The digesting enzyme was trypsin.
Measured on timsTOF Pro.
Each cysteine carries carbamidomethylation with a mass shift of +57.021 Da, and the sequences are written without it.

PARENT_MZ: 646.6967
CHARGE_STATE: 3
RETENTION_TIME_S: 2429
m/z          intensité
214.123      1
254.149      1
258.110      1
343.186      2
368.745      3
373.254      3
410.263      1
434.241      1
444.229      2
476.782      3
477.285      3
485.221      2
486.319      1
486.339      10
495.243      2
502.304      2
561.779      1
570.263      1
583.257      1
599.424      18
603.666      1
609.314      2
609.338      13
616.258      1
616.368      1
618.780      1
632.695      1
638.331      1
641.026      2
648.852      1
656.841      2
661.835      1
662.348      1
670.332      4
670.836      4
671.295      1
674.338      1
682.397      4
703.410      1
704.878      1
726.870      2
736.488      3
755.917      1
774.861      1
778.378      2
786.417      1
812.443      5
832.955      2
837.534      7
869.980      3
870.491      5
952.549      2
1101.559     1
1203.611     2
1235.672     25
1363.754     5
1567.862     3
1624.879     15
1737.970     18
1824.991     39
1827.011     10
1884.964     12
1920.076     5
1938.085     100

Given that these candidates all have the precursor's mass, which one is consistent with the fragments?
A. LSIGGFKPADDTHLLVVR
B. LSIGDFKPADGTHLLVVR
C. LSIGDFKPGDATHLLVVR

Chosen: A (LSIGGFKPADDTHLLVVR).

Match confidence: 0.99
Peak assignments:
| m/z | ion |
|---|---|
| 368.745 | y6^2 |
| 373.254 | y3 |
| 410.263 | y7-H2O^2 |
| 476.782 | y8^2 |
| 477.285 | y8^2 M+1 |
| 486.339 | y4 |
| 599.424 | y5 |
| 609.338 | y11-H2O^2 |
| 641.026 | prec-NH3^3 |
| 661.835 | b13-NH3^2 |
| 670.332 | b13^2 |
| 670.836 | b13^2 M+1 |
| 682.397 | y12^2 |
| 703.410 | b7 |
| 726.870 | b14^2 |
| 736.488 | y6 |
| 755.917 | y13^2 |
| 832.955 | b16^2 |
| 837.534 | y7 |
| 952.549 | y8 |
| 1101.559 | b11 |
| 1235.672 | y11 |
| 1363.754 | y12 |
| 1567.862 | y14 |
| 1624.879 | y15 |
| 1737.970 | y16 |
| 1824.991 | y17 |
| 1938.085 | prec |